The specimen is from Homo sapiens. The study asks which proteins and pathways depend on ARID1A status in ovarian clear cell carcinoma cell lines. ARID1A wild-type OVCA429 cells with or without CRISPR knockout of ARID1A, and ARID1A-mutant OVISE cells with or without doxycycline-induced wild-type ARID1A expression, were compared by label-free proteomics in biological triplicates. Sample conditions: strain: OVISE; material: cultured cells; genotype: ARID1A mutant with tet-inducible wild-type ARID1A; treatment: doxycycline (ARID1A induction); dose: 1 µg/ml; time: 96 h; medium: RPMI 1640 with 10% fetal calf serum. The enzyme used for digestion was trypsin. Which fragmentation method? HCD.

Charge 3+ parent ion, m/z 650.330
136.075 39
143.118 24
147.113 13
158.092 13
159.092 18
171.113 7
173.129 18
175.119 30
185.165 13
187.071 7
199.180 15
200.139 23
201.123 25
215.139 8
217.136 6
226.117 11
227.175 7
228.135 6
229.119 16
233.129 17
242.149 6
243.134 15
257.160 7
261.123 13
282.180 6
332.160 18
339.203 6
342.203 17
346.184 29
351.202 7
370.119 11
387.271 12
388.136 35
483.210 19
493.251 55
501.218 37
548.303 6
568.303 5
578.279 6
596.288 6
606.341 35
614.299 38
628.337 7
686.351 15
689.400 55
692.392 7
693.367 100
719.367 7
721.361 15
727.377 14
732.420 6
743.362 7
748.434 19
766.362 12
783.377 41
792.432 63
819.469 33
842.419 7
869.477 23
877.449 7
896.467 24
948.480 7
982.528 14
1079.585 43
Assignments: 158.092: y1-NH3, 175.119: y1, 346.184: y3, 370.119: b3-H2O, 388.136: b3, 483.210: b4-H2O, 493.251: y4, 501.218: b4, 596.288: b5-H2O, 606.341: y5, 614.299: b5, 693.367: y6, 727.377: b6, 792.432: y7, 842.419: b7
Sequence: (+42.01)-ETDLLLDDSLVSIFGNR (99%)
Modifications: acetylation on the N-terminus; Elemental formula: C85H137N21O31; Theoretical neutral mass: 1947.9789 Da; Share of listed intensity explained: 40%; Backbone bonds with an ion: 11 of 16; Species: Homo sapiens; Residues whose order the peaks leave open: E1-D3, D8-L10, G15-N16
Probable second peptide in the scan: IEVVNMLAPYAVFDIVR, charge 3, m/z 650.36; its peaks: 243.134: b2, 342.203: b3, 387.271: y3, 686.351: b6, 748.434: y6, 819.469: y7, 982.528: y8, 1079.585: y9